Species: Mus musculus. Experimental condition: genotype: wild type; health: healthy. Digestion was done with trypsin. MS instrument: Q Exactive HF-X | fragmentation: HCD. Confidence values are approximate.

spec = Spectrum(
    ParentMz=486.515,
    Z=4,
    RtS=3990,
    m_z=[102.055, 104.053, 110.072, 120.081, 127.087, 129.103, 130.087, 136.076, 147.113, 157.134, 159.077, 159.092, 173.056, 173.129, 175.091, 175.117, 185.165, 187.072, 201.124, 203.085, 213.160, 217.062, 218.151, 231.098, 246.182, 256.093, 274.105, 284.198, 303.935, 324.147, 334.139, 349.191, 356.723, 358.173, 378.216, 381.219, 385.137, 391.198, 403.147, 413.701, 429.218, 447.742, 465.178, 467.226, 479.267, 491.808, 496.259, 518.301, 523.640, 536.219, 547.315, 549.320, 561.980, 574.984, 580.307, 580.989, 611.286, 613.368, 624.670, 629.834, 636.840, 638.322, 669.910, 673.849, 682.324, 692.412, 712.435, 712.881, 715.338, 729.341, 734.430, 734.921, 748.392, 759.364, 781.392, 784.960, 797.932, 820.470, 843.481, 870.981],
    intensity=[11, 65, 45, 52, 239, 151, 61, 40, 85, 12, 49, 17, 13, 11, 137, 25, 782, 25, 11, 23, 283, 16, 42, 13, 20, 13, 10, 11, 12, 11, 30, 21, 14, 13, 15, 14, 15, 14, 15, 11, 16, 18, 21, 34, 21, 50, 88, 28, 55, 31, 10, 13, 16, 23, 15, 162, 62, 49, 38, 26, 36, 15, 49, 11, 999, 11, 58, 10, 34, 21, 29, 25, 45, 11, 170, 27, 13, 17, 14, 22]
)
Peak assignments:
147.113  y1+ +K
246.182  y2+ +V
491.808  y9++
549.320  y10++ +D
613.368  y11++ +K
669.910  y12++ +I
734.430  y13++ +E
784.960  y14++ +T
523.640  y14+++
561.980  y15+++ +D
870.981  y16++ +G
580.989  y16+++
624.670  y17+++ +M
203.085  b2+ +AM
129.103  y1-H2O+
130.087  y1-NH3+
175.091  a2+
102.055  immonium E
104.053  immonium M
Plausible peptides:
- AMGDTEIKDGERLPLAVK (99%)
Modified residues: none | Formula: C83H143N23O28S | Calculated monoisotopic mass: 1942.0194 Da | Cleavages seen: 11 of 17 | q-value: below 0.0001 | Observed mass: 1942.031 Da | Order not fixed by the main ion series: G10-A16